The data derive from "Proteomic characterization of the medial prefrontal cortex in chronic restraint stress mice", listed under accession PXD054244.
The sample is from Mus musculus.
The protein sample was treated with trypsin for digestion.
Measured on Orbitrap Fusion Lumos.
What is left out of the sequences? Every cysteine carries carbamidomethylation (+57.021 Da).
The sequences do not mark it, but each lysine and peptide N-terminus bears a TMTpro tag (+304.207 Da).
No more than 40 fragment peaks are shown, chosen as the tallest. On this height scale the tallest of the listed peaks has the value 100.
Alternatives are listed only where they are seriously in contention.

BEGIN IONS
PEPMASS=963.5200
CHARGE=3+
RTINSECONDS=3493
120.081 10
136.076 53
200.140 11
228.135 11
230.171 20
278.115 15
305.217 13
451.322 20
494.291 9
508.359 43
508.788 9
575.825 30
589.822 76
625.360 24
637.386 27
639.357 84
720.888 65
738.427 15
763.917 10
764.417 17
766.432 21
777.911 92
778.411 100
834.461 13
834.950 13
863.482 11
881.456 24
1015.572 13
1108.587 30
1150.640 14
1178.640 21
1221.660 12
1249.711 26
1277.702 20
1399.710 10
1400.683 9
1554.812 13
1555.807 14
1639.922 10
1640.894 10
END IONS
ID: RFFPYYVYNIIGGLDEEGK
P(correct): 90%
PTMs: only the fixed ones; Intensity explained: 78%; Backbone bonds with an ion: 11 of 18; Neutral mass: 2887.538 Da; Stretches of unproven order: R1-Y5, G12-L14, E17-G18
Labelled peaks:
m/z 778.411: b9(2+) 13C
m/z 777.911: b9(2+)
m/z 639.357: b7(2+)
m/z 589.822: b6(2+)
m/z 720.888: b8(2+)
m/z 136.076: Y immonium
m/z 1108.587: y8
m/z 637.386: y3
m/z 1249.711: a7
m/z 881.456: y5
m/z 1178.640: b6
m/z 766.432: y4
m/z 451.322: y1
m/z 1277.702: b7
m/z 278.115: int YN
m/z 738.427: b3-17
m/z 1150.640: a6
m/z 1555.807: b9 13C
m/z 1015.572: b5
m/z 834.461: b10(2+)
m/z 305.217: whole tag
m/z 1554.812: b9
m/z 1221.660: y9
m/z 228.135: int NI
m/z 200.140: int NI-28
m/z 120.081: F immonium